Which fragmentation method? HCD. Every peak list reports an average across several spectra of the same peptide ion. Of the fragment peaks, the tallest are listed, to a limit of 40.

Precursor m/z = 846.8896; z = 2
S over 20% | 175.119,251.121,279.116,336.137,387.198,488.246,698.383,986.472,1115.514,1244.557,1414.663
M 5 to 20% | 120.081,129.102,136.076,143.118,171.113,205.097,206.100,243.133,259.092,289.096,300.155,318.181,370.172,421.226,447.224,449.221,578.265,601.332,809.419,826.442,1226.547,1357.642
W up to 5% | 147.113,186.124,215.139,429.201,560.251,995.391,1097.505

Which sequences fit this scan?
MFGLEEC[Carbamidomethyl]QPLTPDR
Estimated confidence: almost certain, 99%

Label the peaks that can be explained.
F immonium = 120.081, int GL-CO = 143.118, int GL = 171.113, y1 = 175.119, int FG = 205.097, int LT = 215.139, int LE = 243.133, a2 = 251.121, int EE = 259.092, b2 = 279.116, int C[Carbamidomethyl]Q = 289.096, int GLE = 300.155, int FGL = 318.181, b3 = 336.137, y3-NH3 = 370.172, y3 = 387.198, a4 = 421.226, int GLEE = 429.201, int FGLE = 447.224, b4 = 449.221, y4 = 488.246, b5-H2O = 560.251, b5 = 578.265, y5 = 601.332, y6 = 698.383, y7-NH3 = 809.419, y7 = 826.442, y8 = 986.472, b8 = 995.391, y9-H2O = 1097.505, y9 = 1115.514, y10-H2O = 1226.547, y10 = 1244.557, y11 = 1357.642, y12 = 1414.663

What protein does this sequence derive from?
Hydroxyacylglutathione hydrolase GloC (gloC, P75849), residues 96 to 109.